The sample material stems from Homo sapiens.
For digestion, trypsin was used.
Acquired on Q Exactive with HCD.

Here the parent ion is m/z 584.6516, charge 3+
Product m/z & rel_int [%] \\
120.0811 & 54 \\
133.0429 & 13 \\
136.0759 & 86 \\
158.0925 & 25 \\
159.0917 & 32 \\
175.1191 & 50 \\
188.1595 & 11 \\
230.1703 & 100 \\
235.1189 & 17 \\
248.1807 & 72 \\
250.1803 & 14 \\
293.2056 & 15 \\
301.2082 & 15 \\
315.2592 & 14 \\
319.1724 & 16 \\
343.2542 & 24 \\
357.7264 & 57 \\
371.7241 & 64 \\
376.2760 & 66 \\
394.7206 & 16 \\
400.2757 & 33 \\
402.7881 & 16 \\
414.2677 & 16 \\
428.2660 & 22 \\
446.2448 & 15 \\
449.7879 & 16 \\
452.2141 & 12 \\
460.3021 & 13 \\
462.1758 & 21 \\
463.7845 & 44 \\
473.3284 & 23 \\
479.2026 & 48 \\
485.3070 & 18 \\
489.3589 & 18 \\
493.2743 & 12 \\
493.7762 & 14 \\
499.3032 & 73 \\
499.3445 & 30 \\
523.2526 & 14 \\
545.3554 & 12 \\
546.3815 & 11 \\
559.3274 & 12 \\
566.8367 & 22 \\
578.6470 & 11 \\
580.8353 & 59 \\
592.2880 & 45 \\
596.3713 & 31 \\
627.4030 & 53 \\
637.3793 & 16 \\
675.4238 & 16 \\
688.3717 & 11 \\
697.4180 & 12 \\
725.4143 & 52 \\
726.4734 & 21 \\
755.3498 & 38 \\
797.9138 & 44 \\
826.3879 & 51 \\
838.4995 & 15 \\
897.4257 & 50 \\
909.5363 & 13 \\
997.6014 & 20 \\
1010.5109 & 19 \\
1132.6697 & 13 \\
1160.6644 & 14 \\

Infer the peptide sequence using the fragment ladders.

Precursor m/z 584.6516 at 3+ works out to 1750.933 Da neutral mass.

Take water plus a proton (19.018) as the start and read the y series from the C-terminus:
y1 175.1191: +156.1013 = R
y3 319.1724: +144.0533 = a gap that could be G + S
y4 479.2026: +160.0302 = C(+57.02)
y5 592.2880: +113.0854 = L/I
y6 755.3498: +163.0618 = Y
y7 826.3879: +71.0381 = A
y8 897.4257: +71.0378 = A
y9 1010.5109: +113.0852 = L/I
MH+ - last y ion: 741.43 = a gap of unknown composition

Reading the b ions from the N-terminus, with a proton (1.007) as the start:
b1 343.2542: +342.2469 = L/I with the terminal +229.16
b ion 997.6014: +654.3472 = a gap of unknown composition
b ion 1160.6644: +163.0630 = Y

Between the cleavages of b 343.2542 and y 1010.5109, by the precursor mass: 399.18 = a gap of unknown composition

From these steps alone: [TMT6plex]-L[gap 399.18]LAAYLC[Carbamidomethyl][gap 144.0533]R. Read L as L or I.

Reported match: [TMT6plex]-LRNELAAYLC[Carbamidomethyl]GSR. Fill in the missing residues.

399.18 Da is RNE, whose residues add up to 399.187.
144.0533 Da is GS, whose residues add up to 144.053.
Calculated mass 1750.935 Da; observed 1750.933 Da.

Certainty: high, 99%
Peak labels: 133.0429 immonium C(cam), 136.0759 immonium Y, 158.0925 y1-NH3, 175.1191 y1, 230.1703 tag ion, 250.1803 b2²⁺, 315.2592 a1, 319.1724 y3, 343.2542 b1, 371.7241 b4²⁺, 428.2660 b5²⁺, 462.1758 y4-NH3, 463.7845 b6²⁺, 479.2026 y4, 499.3032 b7²⁺, 578.6470 prec-H2O³⁺, 580.8353 b8²⁺, 592.2880 y5, 596.3713 b3-NH3, 637.3793 b9²⁺, 725.4143 b4-NH3, 755.3498 y6, 826.3879 y7, 838.4995 b5-NH3, 897.4257 y8, 909.5363 b6-NH3, 997.6014 b7, 1010.5109 y9, 1132.6697 a8, 1160.6644 b8